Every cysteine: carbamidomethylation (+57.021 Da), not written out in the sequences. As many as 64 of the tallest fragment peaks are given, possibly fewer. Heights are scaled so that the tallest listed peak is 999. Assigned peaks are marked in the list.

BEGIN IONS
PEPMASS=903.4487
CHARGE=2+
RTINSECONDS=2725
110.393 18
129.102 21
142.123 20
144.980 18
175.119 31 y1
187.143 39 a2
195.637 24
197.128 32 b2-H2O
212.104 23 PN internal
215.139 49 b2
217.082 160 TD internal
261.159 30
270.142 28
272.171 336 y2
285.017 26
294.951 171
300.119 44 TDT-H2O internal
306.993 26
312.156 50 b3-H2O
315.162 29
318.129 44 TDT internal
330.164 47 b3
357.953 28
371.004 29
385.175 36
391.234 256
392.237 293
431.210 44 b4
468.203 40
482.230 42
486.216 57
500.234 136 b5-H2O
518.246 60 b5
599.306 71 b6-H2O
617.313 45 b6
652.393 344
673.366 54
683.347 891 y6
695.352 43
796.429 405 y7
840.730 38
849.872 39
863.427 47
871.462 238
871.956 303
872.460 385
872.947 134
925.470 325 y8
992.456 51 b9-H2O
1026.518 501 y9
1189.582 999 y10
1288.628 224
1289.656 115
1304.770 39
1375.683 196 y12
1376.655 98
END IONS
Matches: {"LTDTSVYTELPNAEPR": "99%"}
Modified residues: none | Monoisotopic mass: 1804.8843 Da | Taxon: Homo sapiens | Order not fixed by the main ion series: L1-T2, P11-E14

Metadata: Species: Homo sapiens. Acquired with HCD fragmentation.